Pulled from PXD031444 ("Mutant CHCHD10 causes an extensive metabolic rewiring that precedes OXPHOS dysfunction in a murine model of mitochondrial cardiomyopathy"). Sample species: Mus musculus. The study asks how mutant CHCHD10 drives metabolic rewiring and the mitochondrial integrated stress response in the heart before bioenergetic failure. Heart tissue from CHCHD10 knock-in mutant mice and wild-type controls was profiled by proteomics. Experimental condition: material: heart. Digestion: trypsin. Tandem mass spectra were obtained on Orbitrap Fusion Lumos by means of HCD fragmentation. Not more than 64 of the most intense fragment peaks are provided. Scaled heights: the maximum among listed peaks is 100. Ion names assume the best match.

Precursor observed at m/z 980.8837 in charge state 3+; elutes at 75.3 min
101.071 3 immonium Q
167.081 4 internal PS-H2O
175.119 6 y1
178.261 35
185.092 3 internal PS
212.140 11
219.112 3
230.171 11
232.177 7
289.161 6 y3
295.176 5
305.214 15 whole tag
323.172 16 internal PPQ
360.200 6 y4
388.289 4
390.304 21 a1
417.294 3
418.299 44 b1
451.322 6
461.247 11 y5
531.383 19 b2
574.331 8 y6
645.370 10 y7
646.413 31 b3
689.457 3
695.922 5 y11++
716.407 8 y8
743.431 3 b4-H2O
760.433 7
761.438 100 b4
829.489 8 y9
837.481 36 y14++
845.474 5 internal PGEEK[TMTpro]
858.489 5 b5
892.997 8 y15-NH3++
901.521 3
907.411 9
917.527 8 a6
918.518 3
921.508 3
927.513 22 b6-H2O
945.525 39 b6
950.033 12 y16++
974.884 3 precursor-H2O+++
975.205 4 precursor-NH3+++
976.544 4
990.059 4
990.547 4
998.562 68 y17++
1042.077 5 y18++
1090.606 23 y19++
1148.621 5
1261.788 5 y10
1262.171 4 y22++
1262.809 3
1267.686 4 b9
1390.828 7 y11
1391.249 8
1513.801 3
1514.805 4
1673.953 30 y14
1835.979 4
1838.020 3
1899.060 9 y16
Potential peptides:
1) [TMTpro]-ILDDPSPPQPGEEK[TMTpro]LAALTAGGR (0.99)
Modified residues: a TMTpro tag on the N-terminus and a TMTpro tag on K14
Molecular formula: C117[13C]14H216N30[15N]4O41
Monoisotopic mass: 2939.6213 Da
Precursor error: +2.7 ppm
Explained intensity: 80%
Source protein: Carnitine O-palmitoyltransferase 1, muscle isoform (Cpt1b, Q924X2)
Location: 367-389
Stretches of unproven order: P8-Q9, P10-E12